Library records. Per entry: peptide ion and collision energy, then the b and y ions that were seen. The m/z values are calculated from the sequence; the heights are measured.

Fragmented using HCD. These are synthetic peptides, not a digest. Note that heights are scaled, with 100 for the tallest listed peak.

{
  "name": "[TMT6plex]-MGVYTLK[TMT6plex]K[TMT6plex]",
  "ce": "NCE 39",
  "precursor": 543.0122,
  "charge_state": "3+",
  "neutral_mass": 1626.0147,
  "ms2": [[361.211, 22, "b1"], [376.276, 100, "y1"], [418.232, 56, "b2"], [423.812, 8, "y3++"], [474.336, 12, "y4++"], [517.301, 47, "b3"], [555.868, 20, "y5++"], [626.380, 9, "b7++"], [633.913, 19, "y7++"], [680.364, 29, "b4"], [733.534, 11, "y2"], [781.412, 26, "b5"], [846.618, 9, "y3"], [894.496, 21, "b6"], [947.665, 11, "y4"], [1110.729, 18, "y5"]]
}

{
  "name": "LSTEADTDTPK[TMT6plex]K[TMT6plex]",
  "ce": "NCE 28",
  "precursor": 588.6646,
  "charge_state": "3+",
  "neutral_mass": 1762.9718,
  "ms2": [[201.123, 30, "b2"], [302.171, 3, "b3"], [367.270, 2, "y2++"], [376.276, 6, "y1"], [415.797, 71, "y3++"], [431.214, 9, "b4"], [466.321, 81, "y4++"], [502.251, 4, "b5"], [523.834, 47, "y5++"], [574.358, 77, "y6++"], [617.278, 3, "b6"], [631.871, 96, "y7++"], [667.390, 100, "y8++"], [718.325, 1, "b7"], [731.911, 32, "y9++"], [782.435, 32, "y10++"], [825.951, 18, "y11++"], [830.586, 1, "y3"]]
}

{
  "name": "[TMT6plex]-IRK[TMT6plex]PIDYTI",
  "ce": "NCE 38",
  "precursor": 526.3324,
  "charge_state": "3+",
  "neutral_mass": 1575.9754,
  "ms2": [[132.102, 27, "y1"], [233.150, 27, "y2"], [250.181, 5, "b2++"], [428.810, 9, "b3++"], [533.879, 5, "b5++"], [591.392, 100, "b6++"], [672.924, 23, "b7++"], [723.448, 18, "b8++"]]
}

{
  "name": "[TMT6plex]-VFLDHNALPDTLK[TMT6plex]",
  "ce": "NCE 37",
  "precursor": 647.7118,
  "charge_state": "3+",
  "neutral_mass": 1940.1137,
  "ms2": [[329.239, 3, "b1"], [376.276, 18, "y1"], [401.747, 4, "y5++"], [421.242, 49, "b5++"], [476.307, 4, "b2"], [478.264, 100, "b6++"], [489.360, 7, "y2"], [513.782, 49, "b7++"], [570.324, 2, "b8++"], [589.391, 5, "b3"], [590.407, 25, "y3"], [704.418, 46, "b4"], [705.434, 24, "y4"], [802.487, 67, "y5"], [841.477, 6, "b5"], [915.571, 5, "y6"], [955.520, 3, "b6"], [986.608, 2, "y7"], [1026.557, 3, "b7"], [1139.641, 1, "b8"]]
}

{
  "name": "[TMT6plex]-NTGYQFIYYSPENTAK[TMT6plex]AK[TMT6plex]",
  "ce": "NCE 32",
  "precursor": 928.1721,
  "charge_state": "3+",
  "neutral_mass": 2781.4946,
  "ms2": [[344.213, 18, "b1"], [376.276, 20, "y1"], [445.261, 11, "b2"], [447.313, 18, "y2"], [488.831, 11, "y5++"], [502.282, 13, "b3"], [545.853, 22, "y6++"], [658.901, 100, "y8++"], [665.346, 21, "b4"], [702.417, 54, "y9++"], [783.948, 31, "y10++"], [793.404, 52, "b5"], [804.571, 11, "y3"], [865.480, 35, "y11++"], [875.608, 11, "y4"], [940.473, 60, "b6"], [1053.557, 45, "b7"], [1204.120, 9, "b17++"], [1216.620, 20, "b8"], [1316.794, 29, "y8"], [1379.683, 14, "b9"], [1403.826, 14, "y9"]]
}

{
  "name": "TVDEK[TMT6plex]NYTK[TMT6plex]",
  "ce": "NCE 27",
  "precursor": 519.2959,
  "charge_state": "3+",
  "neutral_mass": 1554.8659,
  "ms2": [[201.123, 24, "b2"], [316.150, 6, "b3"], [320.697, 2, "y3++"], [376.276, 20, "y1"], [401.729, 10, "b5++"], [445.193, 2, "b4"], [458.750, 8, "b6++"], [477.323, 86, "y2"], [540.282, 15, "b7++"], [556.347, 16, "y5++"], [590.806, 2, "b8++"], [620.869, 14, "y6++"], [640.387, 20, "y3"], [678.382, 100, "y7++"], [754.430, 21, "y4"], [802.451, 3, "b5"], [916.494, 2, "b6"]]
}

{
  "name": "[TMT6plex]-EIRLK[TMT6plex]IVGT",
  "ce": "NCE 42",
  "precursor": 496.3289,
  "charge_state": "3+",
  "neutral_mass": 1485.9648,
  "ms2": [[120.066, 26, "y1"], [177.087, 18, "y2"], [314.703, 32, "b3++"], [359.213, 100, "b1"], [371.245, 6, "b4++"], [472.297, 53, "b2"], [508.345, 6, "y7++"], [549.874, 9, "b5++"], [564.887, 85, "y8++"], [628.398, 6, "b3"], [741.482, 32, "b4"], [746.497, 9, "y5"], [859.581, 9, "y6"]]
}

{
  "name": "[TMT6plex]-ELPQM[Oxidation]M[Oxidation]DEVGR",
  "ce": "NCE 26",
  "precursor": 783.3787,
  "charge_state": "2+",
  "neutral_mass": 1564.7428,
  "ms2": [[175.119, 10, "y1"], [232.140, 7, "y2"], [331.209, 32, "y3"], [359.213, 59, "b1"], [460.251, 62, "y4"], [472.297, 100, "b2"], [547.734, 5, "y9++"], [569.350, 2, "b3"], [575.278, 4, "y5"], [604.276, 7, "y10++"], [697.408, 10, "b4"], [722.314, 2, "y6"], [844.444, 4, "b5"], [869.349, 2, "y7"], [991.479, 1, "b6"], [1094.460, 25, "y9"], [1106.506, 13, "b7"], [1207.545, 9, "y10"], [1235.549, 6, "b8"], [1334.617, 2, "b9"], [1391.638, 2, "b10"]]
}

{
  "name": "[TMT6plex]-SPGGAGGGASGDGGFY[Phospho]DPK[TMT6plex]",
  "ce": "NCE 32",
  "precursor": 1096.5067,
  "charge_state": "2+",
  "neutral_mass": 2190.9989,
  "ms2": [[317.202, 15, "b1"], [376.276, 8, "y1"], [471.276, 2, "b3"], [473.328, 100, "y2"], [528.298, 2, "b4"], [588.355, 2, "y3"], [599.335, 3, "b5"], [656.357, 2, "b6"], [713.378, 2, "b7"], [770.399, 1, "b8"], [831.385, 1, "y4"], [841.437, 3, "b9"], [928.469, 3, "b10"], [938.409, 8, "y18++"], [985.490, 1, "b11"], [1035.475, 1, "y6"], [1092.496, 10, "y7"], [1100.517, 15, "b12"], [1157.538, 1, "b13"], [1351.577, 1, "y10"], [1719.685, 12, "b17"], [1875.811, 1, "y18"]]
}

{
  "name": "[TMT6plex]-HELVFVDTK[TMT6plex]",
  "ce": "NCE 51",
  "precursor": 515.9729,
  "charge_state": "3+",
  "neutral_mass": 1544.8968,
  "ms2": [[184.118, 6, "b1++"], [248.639, 13, "b2++"], [305.182, 6, "b3++"], [367.229, 63, "b1"], [376.276, 19, "y1"], [469.281, 3, "y6++"], [477.323, 24, "y2"], [496.272, 100, "b2"], [592.350, 16, "y3"], [609.356, 38, "b3"], [691.419, 3, "y4"], [708.424, 6, "b4"]]
}